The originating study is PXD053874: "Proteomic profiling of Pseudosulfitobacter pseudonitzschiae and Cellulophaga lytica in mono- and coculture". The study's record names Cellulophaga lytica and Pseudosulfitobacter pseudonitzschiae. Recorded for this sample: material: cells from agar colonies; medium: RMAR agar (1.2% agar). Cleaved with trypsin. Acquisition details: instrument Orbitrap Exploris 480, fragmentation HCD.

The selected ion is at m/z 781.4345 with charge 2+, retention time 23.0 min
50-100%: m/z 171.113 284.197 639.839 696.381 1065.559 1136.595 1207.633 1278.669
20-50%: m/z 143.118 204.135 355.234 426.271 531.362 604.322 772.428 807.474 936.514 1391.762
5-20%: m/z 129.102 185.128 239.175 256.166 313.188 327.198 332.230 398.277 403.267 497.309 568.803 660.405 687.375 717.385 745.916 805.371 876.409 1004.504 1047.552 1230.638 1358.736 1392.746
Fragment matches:
m/z 204.135: y2 +GK
m/z 332.230: y3 +K
m/z 403.267: y4 +A
m/z 531.362: y5 +K
m/z 660.405: y6 +E
m/z 807.474: y7 +F
m/z 936.514: y8 +E
m/z 1065.559: y9 +E
m/z 1136.595: y10 +A
m/z 568.803: y10++
m/z 1207.633: y11 +A
m/z 604.322: y11++
m/z 1278.669: y12 +A
m/z 639.839: y12++
m/z 1391.762: y13 +L
m/z 696.381: y13++
m/z 745.916: y14++ +V
m/z 171.113: b2 +AV
m/z 284.197: b3 +L
m/z 355.234: b4 +A
m/z 426.271: b5 +A
m/z 497.309: b6 +A
m/z 1230.638: b12
m/z 1358.736: b13 +K
m/z 129.102: y1-H2O
m/z 1047.552: y9-H2O
m/z 687.375: y13-H2O++
m/z 143.118: a2
m/z 398.277: a5
m/z 772.428: p-H2O++
m/z 185.128: int. LA
m/z 256.166: int. LAA
Putative peptide: AVLAAAEEFEKAKGK
Confidence in the match: 99%
Chemical formula: C70H116N18O22; Theoretical neutral mass: 1560.8512 Da; Intensity explained: 93%; Bond coverage: 13 of 14; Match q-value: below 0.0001; Source protein: 4Fe-4S ferredoxin iron-sulfur binding domain-containing protein (Celly_1857, F0RCI3); Species: Cellulophaga lytica; Observed mass: 1560.854 Da; Order taken from the database: G14-K15